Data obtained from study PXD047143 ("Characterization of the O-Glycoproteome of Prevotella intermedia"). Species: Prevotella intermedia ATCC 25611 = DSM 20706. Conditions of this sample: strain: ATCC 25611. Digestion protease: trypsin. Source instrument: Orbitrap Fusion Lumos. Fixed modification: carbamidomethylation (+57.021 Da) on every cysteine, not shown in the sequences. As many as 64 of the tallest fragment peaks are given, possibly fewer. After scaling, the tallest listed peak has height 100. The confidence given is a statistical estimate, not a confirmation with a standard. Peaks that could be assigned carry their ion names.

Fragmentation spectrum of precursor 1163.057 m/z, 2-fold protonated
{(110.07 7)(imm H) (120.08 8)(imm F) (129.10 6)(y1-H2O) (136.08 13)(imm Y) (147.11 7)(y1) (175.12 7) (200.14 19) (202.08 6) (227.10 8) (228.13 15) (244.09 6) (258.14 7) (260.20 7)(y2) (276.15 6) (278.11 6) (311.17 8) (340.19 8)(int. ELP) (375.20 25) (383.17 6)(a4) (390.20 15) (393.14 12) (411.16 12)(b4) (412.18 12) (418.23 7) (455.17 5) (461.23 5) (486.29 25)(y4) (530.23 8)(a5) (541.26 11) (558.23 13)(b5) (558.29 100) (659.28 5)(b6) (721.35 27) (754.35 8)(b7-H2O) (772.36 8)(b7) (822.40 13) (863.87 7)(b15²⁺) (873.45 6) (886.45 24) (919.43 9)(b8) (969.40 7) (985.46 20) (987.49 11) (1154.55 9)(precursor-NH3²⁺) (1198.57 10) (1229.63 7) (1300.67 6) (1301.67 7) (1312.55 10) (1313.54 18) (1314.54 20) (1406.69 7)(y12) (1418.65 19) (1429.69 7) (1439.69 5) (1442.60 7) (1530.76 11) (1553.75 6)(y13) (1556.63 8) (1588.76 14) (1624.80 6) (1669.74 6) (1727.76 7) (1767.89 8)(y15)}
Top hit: SADHFTLFYSYGHAELPEIK
Certainty: 0.90
Modified residues: none
Molecular formula: C109H153N25O32
Calculated monoisotopic mass: 2324.1113 Da
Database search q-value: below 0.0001
Protein: SbsA Ig-like domain-containing protein (CUB97_05105, A0A2M8M8Z7)
Protein's organism: Prevotella intermedia
Stretches of unproven order: S1-H4, Y9-E15, P17-E18
Likely co-fragmented peptide: NIFFCITEANKTPEIEAAEK, 2+, precursor 1163.07. Ions: 228.13 is b2, 276.15 is y2, 375.20 is b3, 418.23 is y4, 886.45 is y8, 1229.63 is y11, 1300.67 is y12, 1439.69 is b12, 1530.76 is y14